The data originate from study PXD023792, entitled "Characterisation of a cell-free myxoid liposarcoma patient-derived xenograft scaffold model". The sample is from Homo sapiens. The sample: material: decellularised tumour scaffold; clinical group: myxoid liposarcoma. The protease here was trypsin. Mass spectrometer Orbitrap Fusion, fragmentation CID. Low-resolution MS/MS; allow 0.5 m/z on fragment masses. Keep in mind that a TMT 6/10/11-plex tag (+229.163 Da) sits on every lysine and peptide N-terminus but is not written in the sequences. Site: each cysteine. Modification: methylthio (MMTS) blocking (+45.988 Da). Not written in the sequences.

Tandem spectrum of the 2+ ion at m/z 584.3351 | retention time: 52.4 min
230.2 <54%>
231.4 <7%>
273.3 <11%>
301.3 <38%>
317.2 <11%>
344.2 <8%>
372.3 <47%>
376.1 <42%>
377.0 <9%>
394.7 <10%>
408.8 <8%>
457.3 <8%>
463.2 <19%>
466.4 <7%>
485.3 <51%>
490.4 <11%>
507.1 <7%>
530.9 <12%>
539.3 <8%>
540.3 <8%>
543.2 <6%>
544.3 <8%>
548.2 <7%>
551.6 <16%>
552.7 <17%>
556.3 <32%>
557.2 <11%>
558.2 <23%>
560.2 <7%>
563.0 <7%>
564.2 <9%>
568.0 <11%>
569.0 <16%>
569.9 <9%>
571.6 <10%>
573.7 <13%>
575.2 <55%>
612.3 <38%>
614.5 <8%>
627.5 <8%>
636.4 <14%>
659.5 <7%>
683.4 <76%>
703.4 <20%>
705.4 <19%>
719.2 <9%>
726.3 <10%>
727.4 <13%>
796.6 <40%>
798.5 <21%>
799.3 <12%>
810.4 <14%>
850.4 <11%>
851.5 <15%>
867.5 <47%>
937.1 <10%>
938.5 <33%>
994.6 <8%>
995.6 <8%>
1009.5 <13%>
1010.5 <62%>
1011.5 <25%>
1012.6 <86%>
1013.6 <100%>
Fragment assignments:
a1	273.3
b1	301.3
a2	344.2
b2	372.3
y1	376.1
y1 iso1	377.0
a3	457.3
y2	463.2
b3	485.3
b4	556.3
b4 iso1	557.2
precursor-18(2+)	575.2
y3	612.3
y4	683.4
b5	705.4
y5	796.6
y6-17	850.4
y6	867.5
Hits:
1. AALACSK: 0.99
Modifications: only the fixed ones; Theoretical neutral mass: 1166.6557 Da; Error: -0.1 ppm; Bond coverage: 6 of 6; Order not shown by the fragments: none